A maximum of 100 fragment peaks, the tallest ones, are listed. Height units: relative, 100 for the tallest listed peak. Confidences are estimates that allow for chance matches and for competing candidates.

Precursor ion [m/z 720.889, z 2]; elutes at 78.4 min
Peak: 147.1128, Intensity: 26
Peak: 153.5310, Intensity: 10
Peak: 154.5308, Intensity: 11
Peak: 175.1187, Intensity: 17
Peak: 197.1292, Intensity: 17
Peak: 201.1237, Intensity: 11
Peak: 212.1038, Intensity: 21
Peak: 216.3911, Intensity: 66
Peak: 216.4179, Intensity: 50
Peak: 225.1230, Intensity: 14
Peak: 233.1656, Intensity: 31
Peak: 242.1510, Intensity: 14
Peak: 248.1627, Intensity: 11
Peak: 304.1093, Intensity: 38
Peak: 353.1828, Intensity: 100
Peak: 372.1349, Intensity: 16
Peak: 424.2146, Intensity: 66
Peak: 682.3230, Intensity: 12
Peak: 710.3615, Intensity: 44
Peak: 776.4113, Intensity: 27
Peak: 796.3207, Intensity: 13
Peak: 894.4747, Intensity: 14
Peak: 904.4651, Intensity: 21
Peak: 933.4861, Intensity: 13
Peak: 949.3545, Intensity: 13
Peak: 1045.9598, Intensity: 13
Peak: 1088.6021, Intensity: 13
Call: [Gln->pyro-Glu]-QLQALQAQLTDTK
Assignment confidence: 99%
Competing matches: n/a
Calculated monoisotopic mass: 1439.7620 Da; Explained intensity: 44%; Source protein: Myosin-10 (MYH10, Q27991); Organism: Bos taurus
Interpreted peaks: y1 (147.1128) | a2 (197.1292) | b2 (225.1230) | internal LQ (242.1510) | y2 (248.1627) | b3 (353.1828) | b4 (424.2146) | y7 (776.4113) | y8 (904.4651) | y10 (1088.6021)

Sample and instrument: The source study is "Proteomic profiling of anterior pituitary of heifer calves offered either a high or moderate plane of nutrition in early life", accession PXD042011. Species sampled: Bos taurus. Experimental condition: material: anterior pituitary; time: 21 weeks of age. The proteins were cleaved with trypsin. Spectra from Q Exactive HF, fragmentation method HCD.